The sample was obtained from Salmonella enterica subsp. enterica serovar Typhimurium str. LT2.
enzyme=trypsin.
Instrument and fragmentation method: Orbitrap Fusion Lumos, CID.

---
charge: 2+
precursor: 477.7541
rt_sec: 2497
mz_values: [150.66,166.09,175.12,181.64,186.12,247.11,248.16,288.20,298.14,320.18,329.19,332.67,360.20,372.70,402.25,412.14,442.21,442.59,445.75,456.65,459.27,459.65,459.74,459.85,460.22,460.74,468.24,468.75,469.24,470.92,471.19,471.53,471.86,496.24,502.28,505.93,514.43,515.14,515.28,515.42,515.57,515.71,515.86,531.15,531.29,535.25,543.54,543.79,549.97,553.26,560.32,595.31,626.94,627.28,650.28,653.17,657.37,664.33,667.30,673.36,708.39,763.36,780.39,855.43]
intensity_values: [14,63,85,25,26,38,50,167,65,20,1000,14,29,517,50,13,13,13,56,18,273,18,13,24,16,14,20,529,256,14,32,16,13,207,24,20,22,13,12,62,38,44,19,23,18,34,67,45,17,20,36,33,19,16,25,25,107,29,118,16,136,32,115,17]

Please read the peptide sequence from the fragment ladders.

For the precursor at m/z 477.7541 in charge state 2+, the neutral mass is 953.494 Da.

y ions in order from the C-terminus, measured from water plus a proton (19.018):
y1 175.12: +156.10 = R
y2 288.20: +113.08 = L/I
y3 402.25: +114.05 = N
y4 459.27: +57.02 = G
y5 560.32: +101.05 = T
y6 657.37: +97.05 = P
Step from the final y ion to the whole peptide (MH+): 297.13 = a stretch that the mass alone does not identify

b series, read from the N-terminus, starting from a proton (1.007):
b? 298.14: +297.13 = a stretch that the mass alone does not identify
b? 496.24: +198.10 = possibly P + T
b? 553.26: +57.02 = G
b? 667.30: +114.04 = N
b? 780.39: +113.09 = L/I
Subtract the last b ion from the whole peptide (MH+, less water): 156.10 = R

Result: [gap 297.13]PTGNLR, incomplete where a mass is shown. L = Leu or Ile.

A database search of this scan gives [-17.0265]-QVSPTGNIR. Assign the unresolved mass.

Gap 297.13 -> [-17.0265]-QVS (297.132)
Peptide mass: 953.493 Da (calculated).

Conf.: 99%
Peak assignments: y1 175.12 | y2 288.20 | b3 298.14 | y6-H2O(2+) 320.18 | y6(2+) 329.19 | y7(2+) 372.70 | y3 402.25 | y4 459.27 | a5 468.24 | precursor-H2O(2+) 468.75 | precursor-NH3(2+) 469.24 | b5 496.24 | b6-H2O 535.25 | b6 553.26 | y5 560.32 | b7-NH3 650.28 | y6 657.37 | b7 667.30 | b8-NH3 763.36 | b8 780.39